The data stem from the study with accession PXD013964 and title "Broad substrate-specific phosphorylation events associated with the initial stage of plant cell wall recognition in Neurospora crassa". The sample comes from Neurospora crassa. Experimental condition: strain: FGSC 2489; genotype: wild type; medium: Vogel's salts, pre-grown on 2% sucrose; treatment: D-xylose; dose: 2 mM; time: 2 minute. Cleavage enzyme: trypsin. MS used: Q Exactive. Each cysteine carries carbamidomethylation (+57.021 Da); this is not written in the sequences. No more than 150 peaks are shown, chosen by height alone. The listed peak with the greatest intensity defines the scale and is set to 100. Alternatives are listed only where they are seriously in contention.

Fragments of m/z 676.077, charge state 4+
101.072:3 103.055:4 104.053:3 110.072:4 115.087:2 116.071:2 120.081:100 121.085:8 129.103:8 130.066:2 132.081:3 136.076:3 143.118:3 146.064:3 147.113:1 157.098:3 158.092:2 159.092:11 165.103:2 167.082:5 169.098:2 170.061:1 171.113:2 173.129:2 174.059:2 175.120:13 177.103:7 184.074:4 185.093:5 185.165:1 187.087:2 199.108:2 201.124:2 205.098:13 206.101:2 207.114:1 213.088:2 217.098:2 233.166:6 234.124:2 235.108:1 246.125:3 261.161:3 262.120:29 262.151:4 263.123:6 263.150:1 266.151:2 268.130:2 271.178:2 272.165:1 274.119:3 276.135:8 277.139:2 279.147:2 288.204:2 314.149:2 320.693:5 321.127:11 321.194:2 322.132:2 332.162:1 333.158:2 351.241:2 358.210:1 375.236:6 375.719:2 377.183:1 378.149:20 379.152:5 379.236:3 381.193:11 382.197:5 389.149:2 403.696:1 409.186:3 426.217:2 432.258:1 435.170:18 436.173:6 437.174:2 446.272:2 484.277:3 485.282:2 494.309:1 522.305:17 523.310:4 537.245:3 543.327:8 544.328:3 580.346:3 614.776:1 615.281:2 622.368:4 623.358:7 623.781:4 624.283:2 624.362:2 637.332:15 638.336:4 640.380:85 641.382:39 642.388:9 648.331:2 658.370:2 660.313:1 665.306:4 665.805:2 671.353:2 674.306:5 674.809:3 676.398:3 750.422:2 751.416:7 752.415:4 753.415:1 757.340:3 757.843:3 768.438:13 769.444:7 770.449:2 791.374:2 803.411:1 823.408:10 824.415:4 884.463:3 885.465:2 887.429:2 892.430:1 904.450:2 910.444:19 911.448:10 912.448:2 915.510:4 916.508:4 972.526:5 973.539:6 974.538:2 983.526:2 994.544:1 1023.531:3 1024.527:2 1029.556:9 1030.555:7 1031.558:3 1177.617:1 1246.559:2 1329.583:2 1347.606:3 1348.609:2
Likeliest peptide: KIEYHTDETETPSFLSWDFSLR
ID confidence: 0.99
Lower-ranked matches: nothing close
Share of listed intensity explained: 35%; Bond coverage: 12 of 21; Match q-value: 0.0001; From protein: Acetyl-CoA carboxylase (NCU08535, Q7SBL5); Location: 1111-1132; Measured neutral mass: 2700.279 Da; Order not fixed by the main ion series: K1-H5, T6-D7, E8-E10, P12-F14
Marked peaks: 120.081: F immonium | 910.444: y7 | 522.305: y4 | 637.332: y5 | 175.120: y1 | 159.092: W immonium | 911.448: y7 M+1 | 823.408: y6 | 121.085: F immonium M+1 | 375.236: y3 | 674.306: b11++ | 665.306: b11-H2O++ | 638.336: y5 M+1 | 523.310: y4 M+1 | 110.072: H immonium | 623.781: b10++ | 824.415: y6 M+1 | 1023.531: y8 | 757.340: b13-H2O++ | 674.809: b11++ M+1 | 136.076: Y immonium | 757.843: b13-H2O++ M+1 | 1347.606: b11 | 665.805: b11-H2O++ M+1 | 671.353: b5 | 288.204: y2 | 624.283: b10++ M+1 | 314.149: PSF-H2O internal | 1246.559: b10 | 887.429: b7 | 1348.609: b11 M+1 | 1024.527: y8 M+1 | 615.281: b10-H2O++ M+1 | 271.178: y2-NH3 | 912.448: y7 M+2 | 389.149: SWD internal | 158.092: y1-NH3 | 614.776: b10-H2O++ | 403.696: y6-NH3++ | 358.210: y3-NH3 | 332.162: PSF internal | 892.430: y7-H2O